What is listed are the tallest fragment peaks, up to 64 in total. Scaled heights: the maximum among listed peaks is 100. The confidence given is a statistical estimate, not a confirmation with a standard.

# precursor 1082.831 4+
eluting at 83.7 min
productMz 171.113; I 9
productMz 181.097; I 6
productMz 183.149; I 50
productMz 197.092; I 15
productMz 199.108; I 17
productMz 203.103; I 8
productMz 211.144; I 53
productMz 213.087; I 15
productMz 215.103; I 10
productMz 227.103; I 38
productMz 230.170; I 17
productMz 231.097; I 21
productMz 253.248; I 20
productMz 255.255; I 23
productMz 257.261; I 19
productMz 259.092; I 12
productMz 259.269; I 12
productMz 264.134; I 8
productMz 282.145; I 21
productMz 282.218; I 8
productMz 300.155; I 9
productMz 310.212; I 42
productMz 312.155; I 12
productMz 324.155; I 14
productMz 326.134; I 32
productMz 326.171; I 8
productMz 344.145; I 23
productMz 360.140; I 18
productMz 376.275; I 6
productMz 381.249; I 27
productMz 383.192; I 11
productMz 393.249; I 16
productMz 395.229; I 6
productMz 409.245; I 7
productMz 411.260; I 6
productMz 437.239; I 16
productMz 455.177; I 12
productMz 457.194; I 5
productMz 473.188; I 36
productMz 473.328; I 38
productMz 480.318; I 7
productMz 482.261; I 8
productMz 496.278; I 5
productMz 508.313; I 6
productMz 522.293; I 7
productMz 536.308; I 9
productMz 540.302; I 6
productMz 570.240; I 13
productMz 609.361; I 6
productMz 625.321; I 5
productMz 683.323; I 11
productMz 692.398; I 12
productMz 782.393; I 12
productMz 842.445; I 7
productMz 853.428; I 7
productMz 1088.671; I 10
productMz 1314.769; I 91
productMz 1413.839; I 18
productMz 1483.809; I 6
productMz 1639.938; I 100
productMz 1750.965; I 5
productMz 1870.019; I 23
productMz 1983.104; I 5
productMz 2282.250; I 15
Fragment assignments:
* 171.113 = int VA
* 181.097 = int PT-18
* 183.149 = int PI-28
* 197.092 = b2-18
* 199.108 = int PT
* 203.103 = int TT
* 211.144 = int PI
* 213.087 = int TE-18
* 215.103 = b2
* 227.103 = int EP
* 230.170 = cleaved tag
* 231.097 = int TE
* 259.092 = int EE
* 282.145 = int AVE-18
* 300.155 = int AVE
* 310.212 = int PIV
* 324.155 = int PEP
* 326.134 = b3-18
* 326.171 = int VPE
* 344.145 = b3
* 360.140 = int TEE
* 376.275 = y1
* 381.249 = int PIVA
* 411.260 = int PIVT
* 437.239 = int PEPI
* 455.177 = b4-18
* 457.194 = int TEEP
* 473.188 = b4
* 473.328 = y2
* 480.318 = int PIVAV
* 536.308 = int PEPIV
* 540.302 = int PIVTE
* 570.240 = b5
* 609.361 = y6(2+)
* 683.323 = b6
* 782.393 = b7
* 842.445 = int PEK(tmt)EE
* 853.428 = b8
* 1088.671 = y5
* 1314.769 = y7
* 1413.839 = y8
* 1639.938 = y10
* 1750.965 = y11-18
* 1870.019 = y12
* 1983.104 = y13
* 2282.250 = y16
Plausible peptides: {"(ac)-ATEEPIVAVETVPEPIVTEPTTITEPEVPEK(tmt)EEPK(tmt)": "secure, 98%"}
Molecular formula: C188[13C]8H317N39[15N]2O67
Calculated monoisotopic mass: 4327.2868 Da
Matched intensity: 83%
Backbone bonds with an ion: 17 of 34
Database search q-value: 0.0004
Source protein: Histone H1 (P08283)
Residues: 2-36
Species: Pisum sativum
Measured neutral mass: 4327.295 Da
Residues the ladder does not order: A1-T2, V9-E19, P20-T22, T24-E25, P26-E27, K31-E33

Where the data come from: The sample material stems from Lathyrus oleraceus subsp. oleraceus. The protein sample was treated with trypsin for digestion. Spectra from Q Exactive.